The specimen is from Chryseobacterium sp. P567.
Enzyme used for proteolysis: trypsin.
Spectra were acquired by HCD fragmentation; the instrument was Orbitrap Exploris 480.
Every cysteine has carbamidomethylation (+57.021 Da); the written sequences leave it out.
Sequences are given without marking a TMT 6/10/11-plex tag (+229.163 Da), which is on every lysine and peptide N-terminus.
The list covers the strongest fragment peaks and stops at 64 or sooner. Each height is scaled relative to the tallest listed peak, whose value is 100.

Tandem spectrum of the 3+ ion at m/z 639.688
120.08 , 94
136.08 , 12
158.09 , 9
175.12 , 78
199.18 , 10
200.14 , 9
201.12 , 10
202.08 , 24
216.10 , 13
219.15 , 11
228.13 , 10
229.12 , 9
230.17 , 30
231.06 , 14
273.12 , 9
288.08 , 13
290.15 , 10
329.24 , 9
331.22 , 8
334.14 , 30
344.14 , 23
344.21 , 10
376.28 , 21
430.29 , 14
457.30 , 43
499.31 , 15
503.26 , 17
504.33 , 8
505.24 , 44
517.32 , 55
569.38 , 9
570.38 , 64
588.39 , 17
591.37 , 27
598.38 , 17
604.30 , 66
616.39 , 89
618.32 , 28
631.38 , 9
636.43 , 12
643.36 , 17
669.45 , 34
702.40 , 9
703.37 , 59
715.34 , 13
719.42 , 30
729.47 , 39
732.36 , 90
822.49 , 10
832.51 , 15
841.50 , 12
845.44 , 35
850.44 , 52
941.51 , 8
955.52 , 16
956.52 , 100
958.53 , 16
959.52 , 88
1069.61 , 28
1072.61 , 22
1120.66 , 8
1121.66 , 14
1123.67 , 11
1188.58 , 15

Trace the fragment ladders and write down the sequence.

For the precursor at m/z 639.688 in charge state 3+, the neutral mass is 1916.042 Da.

y series, C-terminal end first, starting from the mass of water plus a proton (19.018):
y1 175.12: +156.10 = R
y2 290.15: +115.03 = D
y4 505.24: +215.09 = a gap, perhaps N + T, or Q + S
y5 618.32: +113.08 = L/I
y6 732.36: +114.04 = N
y7 845.44: +113.08 = L/I
y8 958.53: +113.09 = L/I
y10 1188.58: +230.05 = tentatively D + D
MH+ minus the last y ion: 728.47 = a gap, not read here

b-ion ladder, read starting at the N-terminus, from a single proton (1.007):
b1 331.22: +330.21 = T with the terminal +229.16
b2 430.29: +99.07 = V
b3 517.32: +87.03 = S
b4 616.39: +99.07 = V
b5 729.47: +113.08 = L/I
b7 959.52: +230.05 = tentatively D + D
b8 1072.61: +113.09 = L/I

So far the sequence reads TVSVL<gap 230.05>LLNL<gap 215.09>DR, with masses in place of the unread parts. L = Leu or Ile.

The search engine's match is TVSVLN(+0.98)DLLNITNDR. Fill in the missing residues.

230.05 = N(+0.98)D (calculated 230.054)
215.09 = TN (calculated 215.091)
Calculated mass 1916.042 Da; observed 1916.042 Da.

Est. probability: 95%
Peak identities: 158.09 [y1-NH3]; 175.12 [y1]; 200.14 [int(LN-CO)]; 201.12 [int(LN(+0.98)-CO)]; 216.10 [int(TN)]; 228.13 [int(LN)]; 229.12 [int(LN(+0.98))]; 230.17 [cleaved tag]; 231.06 [int(N(+0.98)D)]; 273.12 [y2-NH3]; 290.15 [y2]; 331.22 [b1]; 344.14 [int(LN(+0.98)D)]; 430.29 [b2]; 499.31 [b3-H2O]; 505.24 [y4]; 517.32 [b3]; 588.39 [a4]; 598.38 [b4-H2O]; 616.39 [b4]; 618.32 [y5]; 715.34 [y6-NH3]; 729.47 [b5]; 732.36 [y6]; 845.44 [y7]; 941.51 [b7-H2O]; 958.53 [y8]; 959.52 [b7]; 1072.61 [b8]; 1188.58 [y10]